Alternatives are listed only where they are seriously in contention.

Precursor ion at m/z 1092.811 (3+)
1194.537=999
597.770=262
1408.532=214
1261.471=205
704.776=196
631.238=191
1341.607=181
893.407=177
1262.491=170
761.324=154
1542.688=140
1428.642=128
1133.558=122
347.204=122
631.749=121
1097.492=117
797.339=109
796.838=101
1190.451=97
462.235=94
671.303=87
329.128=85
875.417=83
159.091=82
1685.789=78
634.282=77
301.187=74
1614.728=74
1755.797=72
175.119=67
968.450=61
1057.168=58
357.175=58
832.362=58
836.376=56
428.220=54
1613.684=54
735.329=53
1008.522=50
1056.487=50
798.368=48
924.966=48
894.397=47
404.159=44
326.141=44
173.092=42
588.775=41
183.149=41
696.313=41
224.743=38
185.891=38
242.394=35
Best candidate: C[+57.0215]PAN[+0.9840]GFYTYDAFIAAANSFPGFGTTGDDTAR
Match confidence: probable, 85%
Mods: carbamidomethylation on C1 and deamidation on N4
Formula: C146H202N36O49S
Residues whose order the peaks leave open: C1-A3, N4-D10, G21-F22, G26-D27, T29-A30
Fragment ions:
ion	m/z
TA internal	173.092
y1	175.119
b3	329.128
y3	347.204
y4	462.235
y12-H2O^2+	588.775
y12^2+	597.770
y6	634.282
y13^2+	671.303
y7	735.329
y16-H2O^2+	798.368
y8	836.376
y9	893.407
y11	1097.492
b10	1190.451
y12	1194.537
b11	1261.471
y13	1341.607
b12	1408.532
y14	1428.642
y15	1542.688
y18	1755.797

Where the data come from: Sample origin: Nicotiana benthamiana. Digested with trypsin. Tandem mass spectra were obtained on Q Exactive by means of HCD fragmentation.